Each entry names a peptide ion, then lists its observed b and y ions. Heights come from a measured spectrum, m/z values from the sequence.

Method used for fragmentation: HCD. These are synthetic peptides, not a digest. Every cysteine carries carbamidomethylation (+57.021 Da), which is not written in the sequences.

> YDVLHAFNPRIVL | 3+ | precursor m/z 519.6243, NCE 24
	1066.616 <1.0> (y9)
	960.457 <2.0> (b8)
	929.557 <7.0> (y8)
	858.520 <7.0> (y7)
	846.414 <3.0> (b7)
	713.385 <45.0> (b12^2)
	711.451 <11.0> (y6)
	697.401 <100.0> (y12^2)
	663.851 <16.0> (b11^2)
	639.888 <82.0> (y11^2)
	628.309 <3.0> (b5)
	607.309 <4.0> (b10^2)
	597.408 <30.0> (y5)
	590.353 <24.0> (y10^2)
	533.811 <21.0> (y9^2)
	480.732 <8.0> (b8^2)
	423.711 <3.0> (b7^2)
	378.166 <5.0> (b3)
	356.229 <1.0> (y6^2)
	350.177 <6.0> (b6^2)
	314.658 <6.0> (b5^2)
	299.208 <7.0> (y5^2)
	279.098 <34.0> (b2)
	231.170 <4.0> (y2)
	132.102 <20.0> (y1)

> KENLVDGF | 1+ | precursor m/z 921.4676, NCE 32
	756.389 <20.0> (b7)
	699.367 <96.0> (b6)
	584.340 <100.0> (b5)
	485.272 <92.0> (b4)
	437.203 <17.0> (y4)
	372.188 <51.0> (b3)
	258.145 <35.0> (b2)

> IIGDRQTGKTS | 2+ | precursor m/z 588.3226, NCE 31
	1062.554 <10.0> (y10)
	969.548 <36.0> (b9)
	949.470 <69.0> (y9)
	841.453 <19.0> (b8)
	784.431 <9.0> (b7)
	777.421 <8.0> (y7)
	535.801 <100.0> (b10^2)
	531.781 <29.0> (y10^2)
	485.277 <35.0> (b9^2)
	475.239 <17.0> (y9^2)
	399.224 <4.0> (b4)
	392.214 <4.0> (y4)
	335.193 <5.0> (y3)
	227.175 <26.0> (b2)
	207.098 <24.0> (y2)

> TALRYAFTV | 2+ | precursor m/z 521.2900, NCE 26
	940.525 <3.0> (y8)
	924.494 <45.0> (b8)
	869.488 <22.0> (y7)
	823.446 <100.0> (b7)
	756.404 <5.0> (y6)
	676.378 <37.0> (b6)
	605.341 <4.0> (b5)
	462.751 <16.0> (b8^2)
	442.277 <6.0> (b4)
	412.227 <7.0> (b7^2)
	366.202 <4.0> (y3)
	338.692 <5.0> (b6^2)
	219.134 <53.0> (y2)
	173.092 <15.0> (b2)
	118.086 <23.0> (y1)

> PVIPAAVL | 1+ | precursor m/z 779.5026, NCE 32
	648.408 <13.0> (b7)
	583.381 <13.0> (y6)
	549.340 <23.0> (b6)
	478.302 <9.0> (b5)
	470.297 <100.0> (y5)
	407.265 <9.0> (b4)
	373.245 <2.0> (y4)
	310.213 <29.0> (b3)
	302.207 <5.0> (y3)
	231.170 <3.0> (y2)
	197.128 <61.0> (b2)

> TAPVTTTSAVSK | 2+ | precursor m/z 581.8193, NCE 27
	990.547 <9.0> (y10)
	893.494 <3.0> (y9)
	794.425 <19.0> (y8)
	693.378 <4.0> (y7)
	592.330 <2.0> (y6)
	531.295 <2.0> (y11^2)
	495.777 <100.0> (y10^2)
	270.145 <1.0> (b3)
	234.145 <1.0> (y2)
	173.092 <5.0> (b2)

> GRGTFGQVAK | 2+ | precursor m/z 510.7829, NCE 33
	874.453 <26.0> (b9)
	807.436 <5.0> (y8)
	803.416 <36.0> (b8)
	750.414 <2.0> (y7)
	704.347 <100.0> (b7)
	649.367 <2.0> (y6)
	576.289 <19.0> (b6)
	519.267 <12.0> (b5)
	445.277 <1.0> (y4)
	402.212 <3.0> (b8^2)
	372.199 <2.0> (b4)
	352.677 <16.0> (b7^2)
	317.218 <9.0> (y3)
	288.648 <5.0> (b6^2)
	218.150 <41.0> (y2)
	214.130 <4.0> (b2)
	147.113 <37.0> (y1)

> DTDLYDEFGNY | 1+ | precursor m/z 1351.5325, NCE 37
	608.256 <4.0> (b5)
	445.193 <15.0> (b4)
	353.146 <2.0> (y3)
	332.109 <100.0> (b3)
	296.124 <4.0> (y2)
	217.082 <34.0> (b2)
	182.081 <3.0> (y1)

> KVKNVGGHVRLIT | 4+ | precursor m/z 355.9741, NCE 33
	951.573 <2.6> (y9)
	919.547 <2.6> (b9)
	852.505 <14.3> (y8)
	795.484 <2.6> (y7)
	738.462 <3.9> (y6)
	601.403 <33.7> (y5)
	597.359 <7.8> (y11^2)
	594.870 <5.2> (b11^2)
	538.328 <22.1> (b10^2)
	533.312 <7.8> (y10^2)
	502.335 <27.3> (y4)
	476.290 <9.1> (y9^2)
	470.309 <2.6> (b4)
	431.598 <3.9> (y12^3)
	426.756 <32.5> (y8^2)
	410.743 <5.2> (b8^2)
	398.575 <3.9> (y11^3)
	398.245 <6.5> (y7^2)
	396.916 <7.8> (b11^3)
	369.735 <23.4> (y6^2)
	359.221 <48.1> (b10^3)
	356.266 <3.9> (b3)
	342.214 <10.4> (b7^2)
	285.192 <2.6> (b5^2)
	235.658 <1.3> (b4^2)
	233.150 <5.2> (y2)
	228.171 <19.5> (b2)
	120.066 <100.0> (y1)